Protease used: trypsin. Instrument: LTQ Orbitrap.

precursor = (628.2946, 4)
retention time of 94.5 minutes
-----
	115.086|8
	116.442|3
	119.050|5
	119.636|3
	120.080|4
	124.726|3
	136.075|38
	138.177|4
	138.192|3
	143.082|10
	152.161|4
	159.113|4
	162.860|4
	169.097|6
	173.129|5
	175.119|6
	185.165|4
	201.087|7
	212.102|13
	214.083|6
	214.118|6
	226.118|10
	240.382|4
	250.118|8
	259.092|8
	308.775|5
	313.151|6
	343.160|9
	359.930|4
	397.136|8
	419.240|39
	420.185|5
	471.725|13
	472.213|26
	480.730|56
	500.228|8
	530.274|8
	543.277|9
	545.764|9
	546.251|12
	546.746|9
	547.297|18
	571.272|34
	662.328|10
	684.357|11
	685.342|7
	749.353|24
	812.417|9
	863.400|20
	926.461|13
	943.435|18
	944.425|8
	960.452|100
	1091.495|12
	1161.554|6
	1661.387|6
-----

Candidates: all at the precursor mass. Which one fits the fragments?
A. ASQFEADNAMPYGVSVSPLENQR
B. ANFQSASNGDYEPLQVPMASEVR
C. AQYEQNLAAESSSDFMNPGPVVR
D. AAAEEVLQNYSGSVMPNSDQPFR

The answer is D.

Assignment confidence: almost certain
Fragment assignments: y(8) at 960.452, y(8)^2 at 480.730, y(3) at 419.240, Imm-Y at 136.075, b(6) at 571.272, y(8)-NH3^2 at 472.213, y(6) at 749.353, y(7) at 863.400, y(4) at 547.297, y(8)-NH3 at 943.435, internal-PN at 212.102, y(8)-H2O^2 at 471.725, b(9) at 926.461, y(9) at 1091.495, y(9)^2 at 546.251, b(7) at 684.357, y(5) at 662.328, b(2) at 143.082, internal-QP at 226.118, b(8) at 812.417, a(6) at 543.277, b(4) at 343.160, a(2) at 115.086, internal-EE at 259.092, y(4)-NH3 at 530.274, internal-AE at 201.087, y(1) at 175.119, b(3) at 214.118, Imm-F at 120.080